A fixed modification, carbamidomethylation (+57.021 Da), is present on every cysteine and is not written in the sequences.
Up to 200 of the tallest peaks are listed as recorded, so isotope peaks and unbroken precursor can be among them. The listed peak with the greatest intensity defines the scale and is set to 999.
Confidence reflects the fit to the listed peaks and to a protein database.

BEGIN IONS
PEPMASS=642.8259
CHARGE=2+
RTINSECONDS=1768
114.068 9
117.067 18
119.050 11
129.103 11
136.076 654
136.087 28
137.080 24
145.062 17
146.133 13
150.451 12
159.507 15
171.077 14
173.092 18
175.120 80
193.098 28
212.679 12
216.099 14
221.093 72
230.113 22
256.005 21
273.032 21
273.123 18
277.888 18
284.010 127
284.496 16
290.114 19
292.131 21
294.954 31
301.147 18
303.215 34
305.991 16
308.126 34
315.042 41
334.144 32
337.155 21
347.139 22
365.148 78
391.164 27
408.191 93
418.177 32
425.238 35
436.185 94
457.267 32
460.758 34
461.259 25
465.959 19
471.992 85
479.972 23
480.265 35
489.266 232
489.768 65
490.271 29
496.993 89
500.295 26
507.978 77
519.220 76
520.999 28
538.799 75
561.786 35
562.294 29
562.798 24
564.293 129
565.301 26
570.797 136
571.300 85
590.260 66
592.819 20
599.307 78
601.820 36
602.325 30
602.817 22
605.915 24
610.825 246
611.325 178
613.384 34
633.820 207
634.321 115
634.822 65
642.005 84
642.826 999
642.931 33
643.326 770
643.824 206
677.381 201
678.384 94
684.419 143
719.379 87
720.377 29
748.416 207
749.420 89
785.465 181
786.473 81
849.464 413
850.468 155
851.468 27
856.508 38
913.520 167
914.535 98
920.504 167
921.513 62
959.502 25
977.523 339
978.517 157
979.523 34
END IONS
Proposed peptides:
1. SGYGATALNM(+15.99)KR [99%]
Formula: C53H89N17O18S | Calculated monoisotopic mass: 1283.6292 Da | Precursor mass error: +6.2 ppm | Bond coverage: 10 of 11 | Order not fixed by the main ion series: N9-M10
Fragment ions:
175.120 y1
303.215 y2
564.293 y4
677.381 y5
748.416 y6
849.464 y7
425.238 y7++
920.504 y8
460.758 y8++
977.523 y9
489.266 y9++
570.797 y10++
599.307 y11++
145.062 b2
308.126 b3
365.148 b4
436.185 b5
500.295 y4-CH4SO
613.384 y5-CH4SO
684.419 y6-CH4SO
785.465 y7-CH4SO
856.508 y8-CH4SO
913.520 y9-CH4SO
959.502 y9-H2O
457.267 y9-CH4SO++
480.265 y9-H2O++
538.799 y10-CH4SO++
561.786 y10-H2O++
290.114 b3-H2O
347.139 b4-H2O
418.177 b5-H2O
519.220 b6-H2O
590.260 b7-H2O
117.067 a2
337.155 a4
408.191 a5
610.825 parent-CH4SO++
633.820 parent-H2O++
642.826 parent++
173.092 AT internal
193.098 GY-CO internal
221.093 GY internal
230.113 GAT internal
292.131 YGA internal
136.076 Imm-Y
137.080 Imm-Y M+1
461.259 y8++ M+1
489.768 y9++ M+1
490.271 y9++ M+2
565.301 y4 M+1
571.300 y10++ M+1
611.325 parent-CH4SO++ M+1
634.321 parent-H2O++ M+1
634.822 parent-H2O++ M+2
643.326 parent++ M+1
643.824 parent++ M+2
678.384 y5 M+1
749.420 y6 M+1
786.473 y7-CH4SO M+1
850.468 y7 M+1
851.468 y7 M+2
921.513 y8 M+1

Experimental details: The sample material stems from Homo sapiens. Digestion protease: trypsin. Ions fragmented via HCD.